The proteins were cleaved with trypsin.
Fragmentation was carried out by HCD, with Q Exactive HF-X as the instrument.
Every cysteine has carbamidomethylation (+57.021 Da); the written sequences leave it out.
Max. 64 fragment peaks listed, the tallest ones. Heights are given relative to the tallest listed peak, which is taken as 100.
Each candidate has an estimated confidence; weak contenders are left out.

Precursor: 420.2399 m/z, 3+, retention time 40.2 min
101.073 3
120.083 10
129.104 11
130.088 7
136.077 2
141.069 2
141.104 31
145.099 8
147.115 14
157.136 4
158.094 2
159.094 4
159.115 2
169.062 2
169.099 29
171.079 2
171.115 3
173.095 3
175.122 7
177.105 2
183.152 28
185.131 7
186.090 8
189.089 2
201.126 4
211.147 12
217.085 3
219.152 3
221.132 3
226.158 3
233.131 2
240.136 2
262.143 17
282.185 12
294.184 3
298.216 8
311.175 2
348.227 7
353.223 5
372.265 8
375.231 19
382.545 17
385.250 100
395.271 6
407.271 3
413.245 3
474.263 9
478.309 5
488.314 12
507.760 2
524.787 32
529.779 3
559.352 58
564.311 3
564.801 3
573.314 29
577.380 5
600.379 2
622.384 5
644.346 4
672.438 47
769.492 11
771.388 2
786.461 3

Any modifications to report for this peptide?
None.

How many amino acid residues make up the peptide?
Its length is 11 residues.

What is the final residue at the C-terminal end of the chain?
Arginine, R.

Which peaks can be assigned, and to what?
175.122 y1 +R | 644.346 y6 | 474.263 y8²⁺ +FR | 524.787 y9²⁺ +T | 573.314 y10²⁺ +P | 382.545 y10³⁺ | 211.147 b2 +IP | 158.094 y1-NH3 | 564.311 y10-H2O²⁺ | 564.801 y10-NH3²⁺ | 294.184 b3-H2O | 183.152 a2 | 120.083 imm(F)

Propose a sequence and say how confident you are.
1. IPTFRPGDTVR, very strong, 99%